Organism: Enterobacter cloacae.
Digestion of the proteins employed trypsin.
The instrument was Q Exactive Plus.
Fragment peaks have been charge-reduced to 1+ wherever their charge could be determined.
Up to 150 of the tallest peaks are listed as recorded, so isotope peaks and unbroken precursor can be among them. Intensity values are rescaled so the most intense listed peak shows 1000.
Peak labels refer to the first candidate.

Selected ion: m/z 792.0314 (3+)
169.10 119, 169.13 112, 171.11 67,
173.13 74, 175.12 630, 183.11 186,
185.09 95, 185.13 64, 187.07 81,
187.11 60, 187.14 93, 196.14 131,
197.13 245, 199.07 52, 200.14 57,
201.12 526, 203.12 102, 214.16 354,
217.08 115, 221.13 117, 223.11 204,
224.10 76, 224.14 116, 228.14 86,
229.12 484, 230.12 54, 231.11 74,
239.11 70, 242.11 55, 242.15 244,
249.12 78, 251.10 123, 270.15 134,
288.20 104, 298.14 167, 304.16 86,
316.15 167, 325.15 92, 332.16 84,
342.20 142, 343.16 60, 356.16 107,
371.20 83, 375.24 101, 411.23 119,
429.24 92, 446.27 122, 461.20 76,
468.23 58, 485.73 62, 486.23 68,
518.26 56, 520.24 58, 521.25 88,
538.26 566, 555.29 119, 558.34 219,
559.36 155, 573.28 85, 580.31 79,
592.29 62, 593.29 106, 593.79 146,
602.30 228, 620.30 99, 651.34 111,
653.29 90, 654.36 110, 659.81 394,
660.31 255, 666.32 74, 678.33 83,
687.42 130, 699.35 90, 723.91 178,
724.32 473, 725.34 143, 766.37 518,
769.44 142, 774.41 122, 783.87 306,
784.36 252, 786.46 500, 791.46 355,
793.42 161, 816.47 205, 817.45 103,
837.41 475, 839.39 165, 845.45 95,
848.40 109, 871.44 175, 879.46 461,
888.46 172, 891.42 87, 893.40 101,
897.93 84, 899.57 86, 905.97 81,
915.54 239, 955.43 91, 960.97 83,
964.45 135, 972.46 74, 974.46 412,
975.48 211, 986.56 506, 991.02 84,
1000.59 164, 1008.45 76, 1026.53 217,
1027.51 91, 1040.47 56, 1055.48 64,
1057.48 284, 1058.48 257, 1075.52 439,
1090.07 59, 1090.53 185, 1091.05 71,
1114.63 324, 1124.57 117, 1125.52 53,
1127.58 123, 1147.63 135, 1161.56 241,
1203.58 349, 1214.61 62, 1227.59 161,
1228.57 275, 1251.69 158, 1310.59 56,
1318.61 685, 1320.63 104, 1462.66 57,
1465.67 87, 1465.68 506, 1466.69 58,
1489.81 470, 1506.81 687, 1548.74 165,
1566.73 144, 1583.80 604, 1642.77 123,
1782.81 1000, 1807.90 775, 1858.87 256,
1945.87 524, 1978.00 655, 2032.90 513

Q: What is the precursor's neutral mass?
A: 2373.072 Da, i.e. (m/z − 1.00728) × 3.

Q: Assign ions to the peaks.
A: 175.12 [y1]; 201.12 [a2]; 229.12 [b2]; 298.14 [internal-DLS-H2O]; 304.16 [y2]; 316.15 [internal-DLS]; 342.20 [b3]; 411.23 [b4-H2O]; 429.24 [b4]; 538.26 [y4]; 593.29 [y10-H2O^2+]; 593.79 [y10-NH3^2+]; 602.30 [y10^2+]; 653.29 [y5]; 659.81 [y11^2+]; 660.31 [y11^2+ 13C]; 724.32 [y6]; 783.87 [y13^2+]; 837.41 [y7]; 839.39 [y14-H2O^2+]; 848.40 [y14^2+]; 891.42 [b8-H2O]; 964.45 [y16-H2O^2+]; 974.46 [y8]; 1008.45 [y17-NH3^2+]; 1075.52 [y9]; 1203.58 [y10]; 1318.61 [y11]; 1465.67 [y12]; 1548.74 [y13-H2O]; 1566.73 [y13]; 1782.81 [y15]; 1945.87 [y16]; 2032.90 [y17]

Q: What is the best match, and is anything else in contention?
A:
- LDLSYSETFN(+0.98)QTHLADAYER (confidence 99%)

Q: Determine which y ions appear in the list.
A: y1, y2, y4, y5, y6, y7, y8, y9, y10, y11, y12, y13, y14, y15, y16 and y17.